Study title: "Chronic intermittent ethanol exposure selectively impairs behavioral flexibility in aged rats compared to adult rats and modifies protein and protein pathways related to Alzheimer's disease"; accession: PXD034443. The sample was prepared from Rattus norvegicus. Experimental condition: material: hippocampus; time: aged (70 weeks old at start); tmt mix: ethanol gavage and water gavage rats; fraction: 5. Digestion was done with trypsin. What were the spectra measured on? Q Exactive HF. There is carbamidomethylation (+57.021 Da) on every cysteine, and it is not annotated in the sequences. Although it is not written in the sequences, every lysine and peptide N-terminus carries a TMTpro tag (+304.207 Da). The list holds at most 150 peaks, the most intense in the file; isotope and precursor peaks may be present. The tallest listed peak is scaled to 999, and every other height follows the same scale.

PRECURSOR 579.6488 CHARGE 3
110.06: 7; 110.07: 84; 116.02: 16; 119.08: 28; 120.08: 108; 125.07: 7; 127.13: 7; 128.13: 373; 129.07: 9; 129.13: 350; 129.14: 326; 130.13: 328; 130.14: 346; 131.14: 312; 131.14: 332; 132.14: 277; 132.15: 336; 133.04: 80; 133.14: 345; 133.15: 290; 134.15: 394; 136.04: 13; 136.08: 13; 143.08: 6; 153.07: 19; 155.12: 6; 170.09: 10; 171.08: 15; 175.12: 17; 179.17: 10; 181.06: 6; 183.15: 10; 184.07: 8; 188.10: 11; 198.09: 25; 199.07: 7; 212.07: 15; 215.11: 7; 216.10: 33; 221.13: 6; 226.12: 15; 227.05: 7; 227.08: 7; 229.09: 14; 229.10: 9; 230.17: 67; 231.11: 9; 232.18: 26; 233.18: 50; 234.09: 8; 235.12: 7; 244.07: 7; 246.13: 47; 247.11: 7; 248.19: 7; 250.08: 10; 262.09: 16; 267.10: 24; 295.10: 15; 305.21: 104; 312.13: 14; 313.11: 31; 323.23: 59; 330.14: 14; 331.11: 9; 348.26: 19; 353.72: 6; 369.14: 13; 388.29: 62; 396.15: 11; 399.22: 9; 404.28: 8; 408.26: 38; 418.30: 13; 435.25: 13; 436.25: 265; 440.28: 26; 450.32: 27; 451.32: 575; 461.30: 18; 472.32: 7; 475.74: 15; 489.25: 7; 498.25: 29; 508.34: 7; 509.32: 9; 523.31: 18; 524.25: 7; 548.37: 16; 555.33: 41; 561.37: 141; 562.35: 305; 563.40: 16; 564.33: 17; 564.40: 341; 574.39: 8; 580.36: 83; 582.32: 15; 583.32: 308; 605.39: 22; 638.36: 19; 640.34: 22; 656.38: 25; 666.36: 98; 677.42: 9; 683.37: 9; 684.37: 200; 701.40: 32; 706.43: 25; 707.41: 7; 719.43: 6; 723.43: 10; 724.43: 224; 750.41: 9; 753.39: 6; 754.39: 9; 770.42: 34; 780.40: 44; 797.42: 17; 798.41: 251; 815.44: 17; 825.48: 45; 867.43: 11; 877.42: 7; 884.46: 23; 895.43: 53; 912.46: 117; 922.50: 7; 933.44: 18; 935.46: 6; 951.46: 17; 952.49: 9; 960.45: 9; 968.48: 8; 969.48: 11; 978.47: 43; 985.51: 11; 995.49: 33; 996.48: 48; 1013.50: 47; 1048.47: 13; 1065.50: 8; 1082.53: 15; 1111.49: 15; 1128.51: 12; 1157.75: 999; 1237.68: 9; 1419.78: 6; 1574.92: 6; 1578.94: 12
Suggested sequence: MFTNNTCLK
Probability: 99%
Modifications: only the fixed ones
Molecular formula: C63[13C]14H127N15[15N]4O21S2
Explained intensity: 70%
Bond coverage: 8 of 8
Protein match: HECT-type E3 ubiquitin transferase (Hecw2, D4ADD3)
Position in protein: 949-957
Taxon: Rattus norvegicus
Precursor neutral mass: 1735.925 Da
Order taken from the database: none
Fragment assignments: 120.08 = imm. F; 127.13 = reporter; 128.13 = reporter; 129.13 = reporter; 129.14 = reporter; 130.13 = reporter; 130.14 = reporter; 131.14 = reporter; 131.14 = reporter; 132.14 = reporter; 132.15 = reporter; 133.04 = imm. C(cam); 133.14 = reporter; 133.15 = reporter; 134.15 = reporter; 188.10 = int TN-CO; 198.09 = int TN-H2O; 216.10 = int TN; 229.09 = int NN; 234.09 = int TC-CO; 244.07 = int TC-H2O; 262.09 = int TC; 305.21 = cleaved tag; 312.13 = int TNN-H2O; 330.14 = int TNN; 408.26 = a1; 436.25 = b1; 451.32 = y1; 555.33 = a2; 564.40 = y2; 583.32 = b2; 656.38 = a3; 666.36 = b3-H2O; 684.37 = b3; 707.41 = y3-NH3; 724.43 = y3; 770.42 = a4; 780.40 = b4-H2O; 798.41 = b4; 825.48 = y4; 884.46 = a5; 895.43 = b5-NH3; 912.46 = b5; 922.50 = y5-NH3; 985.51 = a6; 995.49 = b6-H2O; 996.48 = b6-NH3; 1013.50 = b6